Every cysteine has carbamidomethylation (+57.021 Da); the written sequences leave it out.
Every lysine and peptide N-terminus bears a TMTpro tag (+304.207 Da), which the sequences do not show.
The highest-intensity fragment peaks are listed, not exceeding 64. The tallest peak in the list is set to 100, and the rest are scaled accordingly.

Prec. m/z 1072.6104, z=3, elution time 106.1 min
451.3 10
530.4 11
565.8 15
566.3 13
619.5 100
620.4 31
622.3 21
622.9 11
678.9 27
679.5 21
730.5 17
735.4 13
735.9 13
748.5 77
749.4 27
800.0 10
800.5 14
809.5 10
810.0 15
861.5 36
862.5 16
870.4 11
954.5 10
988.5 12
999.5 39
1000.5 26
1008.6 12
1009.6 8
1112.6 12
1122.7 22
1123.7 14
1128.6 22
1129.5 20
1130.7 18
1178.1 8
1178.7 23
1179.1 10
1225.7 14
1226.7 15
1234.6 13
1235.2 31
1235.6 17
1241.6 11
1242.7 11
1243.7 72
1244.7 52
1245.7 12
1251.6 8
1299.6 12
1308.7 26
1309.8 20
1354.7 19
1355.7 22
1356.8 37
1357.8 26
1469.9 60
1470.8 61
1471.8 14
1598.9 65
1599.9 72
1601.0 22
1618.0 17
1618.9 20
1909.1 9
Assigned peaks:
619.5,y3+
748.5,y4+
1243.7,b10+
1598.9,b13+
1470.8,b12+ 13C
1469.9,b12+
1244.7,b10+ 13C
1356.8,b11+
861.5,y5+
620.4,y3+ 13C
1235.2,b22++
678.9,b11++
749.4,y4+ 13C
1357.8,b11+ 13C
1308.7,y10+
1122.7,y8+
622.3,b10++
1618.9,y13+ 13C
1309.8,y10+ 13C
730.5,y4-H2O+
1618.0,y13+
862.5,y5+ 13C
1226.7,b10-NH3+
565.8,b9++
1123.7,y8+ 13C
1225.7,b10-H2O+ or b22-H2O++
735.4,b12++
1008.6,y6+
1299.6,b23++
1112.6,b9-H2O+
988.5,b7+
530.4,b8++
451.3,y1+
800.0,b13++
954.5,b16++
809.5,y13++
1009.6,y6+ 13C
1251.6,y9+
1178.1,b21++
Top hit: QVGADNVAAIIIEPVLGEGGFIEPAK [99%]
Chemical formula: C134[13C]14H241N31[15N]4O43; Error: -0.2 ppm; Bonds covered: 15 of 25; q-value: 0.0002; From protein: 4-aminobutyrate aminotransferase (KY5_5831c, A0A291QGL1); Protein positions: 214-239; Taxon: Streptomyces formicae; Order not shown by the fragments: Q1-V7, P14-L16, P24-A25

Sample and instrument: The sample derives from Streptomyces formicae. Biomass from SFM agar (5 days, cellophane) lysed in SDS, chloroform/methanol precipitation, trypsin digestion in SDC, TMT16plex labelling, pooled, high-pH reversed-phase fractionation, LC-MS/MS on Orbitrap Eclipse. The sample: material: whole-cell biomass; medium: SFM agar; time: 5 days growth. Digestion: trypsin. These are CID spectra acquired on Orbitrap Eclipse. Fragment masses are of low resolution, good to about 0.5 m/z.